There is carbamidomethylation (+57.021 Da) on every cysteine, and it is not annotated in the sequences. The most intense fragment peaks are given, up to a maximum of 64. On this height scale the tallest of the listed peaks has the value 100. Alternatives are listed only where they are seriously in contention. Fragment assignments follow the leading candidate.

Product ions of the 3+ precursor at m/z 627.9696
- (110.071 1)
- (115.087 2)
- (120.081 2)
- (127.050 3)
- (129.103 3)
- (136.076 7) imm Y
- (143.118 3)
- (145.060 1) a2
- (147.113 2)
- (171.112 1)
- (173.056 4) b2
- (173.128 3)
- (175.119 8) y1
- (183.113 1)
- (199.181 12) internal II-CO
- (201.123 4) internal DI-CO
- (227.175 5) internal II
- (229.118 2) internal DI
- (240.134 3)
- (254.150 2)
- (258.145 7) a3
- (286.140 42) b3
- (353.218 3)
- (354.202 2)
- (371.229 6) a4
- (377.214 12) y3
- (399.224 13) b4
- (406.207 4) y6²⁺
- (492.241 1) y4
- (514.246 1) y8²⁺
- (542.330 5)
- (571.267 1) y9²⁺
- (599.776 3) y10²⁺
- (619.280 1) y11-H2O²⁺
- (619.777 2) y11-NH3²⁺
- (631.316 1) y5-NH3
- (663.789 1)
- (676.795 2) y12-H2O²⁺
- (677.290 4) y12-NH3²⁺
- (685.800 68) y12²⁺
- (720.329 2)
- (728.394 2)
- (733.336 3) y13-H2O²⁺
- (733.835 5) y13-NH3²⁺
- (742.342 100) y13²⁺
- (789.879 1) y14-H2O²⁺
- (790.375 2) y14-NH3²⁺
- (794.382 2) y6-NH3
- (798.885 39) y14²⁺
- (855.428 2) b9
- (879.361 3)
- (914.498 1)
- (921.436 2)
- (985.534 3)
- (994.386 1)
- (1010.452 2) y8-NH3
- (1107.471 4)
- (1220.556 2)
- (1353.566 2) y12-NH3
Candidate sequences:
1. GDIIIDGGNSEYRDTTR (almost certain, 99%)
Modifications: none | Formula: C77H124N24O31 | Share of listed intensity explained: 87% | Precursor neutral mass: 1880.887 Da | Order not shown by the fragments: G1-D2, D6-G7, S10-E11, Y12-R13

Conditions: Sampled organism(s): Homo sapiens. Experimental condition: material: saliva; clinical group: healthy; fraction: 1. The peptide ions were fragmented by HCD.